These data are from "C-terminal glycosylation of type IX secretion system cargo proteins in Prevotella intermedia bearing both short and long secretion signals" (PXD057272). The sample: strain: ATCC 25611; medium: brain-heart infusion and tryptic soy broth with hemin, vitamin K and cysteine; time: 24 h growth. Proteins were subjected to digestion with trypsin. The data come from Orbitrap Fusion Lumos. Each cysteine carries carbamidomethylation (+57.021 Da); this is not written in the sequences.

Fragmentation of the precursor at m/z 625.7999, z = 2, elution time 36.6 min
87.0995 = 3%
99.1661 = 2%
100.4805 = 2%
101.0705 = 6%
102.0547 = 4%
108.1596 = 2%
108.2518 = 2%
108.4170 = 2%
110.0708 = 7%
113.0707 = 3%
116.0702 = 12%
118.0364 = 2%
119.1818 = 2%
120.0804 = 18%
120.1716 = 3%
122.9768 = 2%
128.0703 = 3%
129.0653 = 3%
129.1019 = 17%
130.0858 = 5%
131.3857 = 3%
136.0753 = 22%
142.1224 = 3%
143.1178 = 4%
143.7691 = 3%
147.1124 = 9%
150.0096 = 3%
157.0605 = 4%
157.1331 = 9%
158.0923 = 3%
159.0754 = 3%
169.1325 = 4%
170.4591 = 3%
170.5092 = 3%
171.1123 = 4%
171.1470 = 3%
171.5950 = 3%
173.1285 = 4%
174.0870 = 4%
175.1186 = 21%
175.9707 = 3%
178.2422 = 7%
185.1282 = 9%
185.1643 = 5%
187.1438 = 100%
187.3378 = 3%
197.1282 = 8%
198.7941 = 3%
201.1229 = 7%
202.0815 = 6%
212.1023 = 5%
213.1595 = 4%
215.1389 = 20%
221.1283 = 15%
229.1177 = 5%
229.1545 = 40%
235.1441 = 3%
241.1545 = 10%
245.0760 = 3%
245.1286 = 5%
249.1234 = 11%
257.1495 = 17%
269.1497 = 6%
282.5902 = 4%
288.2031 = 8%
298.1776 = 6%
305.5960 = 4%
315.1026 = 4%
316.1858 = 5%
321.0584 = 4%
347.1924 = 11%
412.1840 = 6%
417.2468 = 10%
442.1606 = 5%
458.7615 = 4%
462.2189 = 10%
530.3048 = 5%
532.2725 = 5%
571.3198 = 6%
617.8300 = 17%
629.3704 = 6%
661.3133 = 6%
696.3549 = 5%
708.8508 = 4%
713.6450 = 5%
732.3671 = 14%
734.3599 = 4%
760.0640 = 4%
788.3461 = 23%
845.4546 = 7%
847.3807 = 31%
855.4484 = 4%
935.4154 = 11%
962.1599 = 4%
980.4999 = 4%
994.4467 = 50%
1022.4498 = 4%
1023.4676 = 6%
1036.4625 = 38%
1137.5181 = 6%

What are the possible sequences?
1. TITFYYDAEK (prob. 99%)

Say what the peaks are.
| m/z | ion |
|---|---|
| 147.1124 | y1 |
| 347.1924 | y3 |
| 462.2189 | y4 |
| 788.3461 | y6 |
| 935.4154 | y7 |
| 1036.4625 | y8 |
| 215.1389 | b2 |
| 316.1858 | b3 |
| 129.1019 | y1-18 |
| 130.0858 | y1-17 |
| 197.1282 | b2-18 |
| 298.1776 | b3-18 |
| 187.1438 | a2 |
| 412.1840 | TFY internal |
| 442.1606 | YYD internal |
| 102.0547 | imm(E) |
| 120.0804 | imm(F) |
| 136.0753 | imm(Y) |

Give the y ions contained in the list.
y1, y3, y4, y6, y7 and y8.

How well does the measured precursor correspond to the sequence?
Theory gives m/z 625.8006; the error is then -1.1 ppm.